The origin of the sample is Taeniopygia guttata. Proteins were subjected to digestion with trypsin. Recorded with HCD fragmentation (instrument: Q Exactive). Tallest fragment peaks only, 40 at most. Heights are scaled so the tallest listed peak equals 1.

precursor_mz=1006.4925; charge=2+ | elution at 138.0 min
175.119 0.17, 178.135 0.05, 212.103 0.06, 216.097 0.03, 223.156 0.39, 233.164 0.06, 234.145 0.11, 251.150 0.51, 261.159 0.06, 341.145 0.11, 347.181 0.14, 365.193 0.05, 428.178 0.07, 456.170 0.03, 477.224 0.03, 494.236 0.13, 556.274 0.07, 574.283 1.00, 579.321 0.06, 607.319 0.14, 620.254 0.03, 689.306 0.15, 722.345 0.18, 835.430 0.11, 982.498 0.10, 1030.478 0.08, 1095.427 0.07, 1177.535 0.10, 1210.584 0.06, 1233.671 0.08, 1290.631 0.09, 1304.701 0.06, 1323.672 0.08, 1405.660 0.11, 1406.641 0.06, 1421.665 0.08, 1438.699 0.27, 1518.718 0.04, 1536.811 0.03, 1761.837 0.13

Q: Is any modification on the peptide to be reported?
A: Nope.

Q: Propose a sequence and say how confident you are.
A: HLNEIDLFNNIDPNESK
Estimated confidence: confident, 99%
Other possibilities: none found

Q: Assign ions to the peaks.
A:
  234.145 y2
  574.283 y5
  689.306 y6
  1030.478 y9
  1290.631 y11
  1405.660 y12
  1761.837 y15
  251.150 b2
  365.193 b3
  494.236 b4
  607.319 b5
  722.345 b6
  835.430 b7
  982.498 b8
  1210.584 b10
  1323.672 b11
  1438.699 b12
  556.274 y5-H2O
  347.181 b3-H2O
  1421.665 b12-NH3
  223.156 a2
  579.321 a5
  212.103 PN internal
  233.164 LF-CO internal
  261.159 LF internal
  341.145 PNE internal
  428.178 PNES internal
  456.170 DPNE internal

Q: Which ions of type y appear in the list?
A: y2, y5, y6, y9, y11, y12 and y15.

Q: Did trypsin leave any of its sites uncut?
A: Missed cleavages: none.

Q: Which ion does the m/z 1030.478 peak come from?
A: Identity of m/z 1030.478: y9 - the last 9 residues (NNIDPNESK), charge 1+.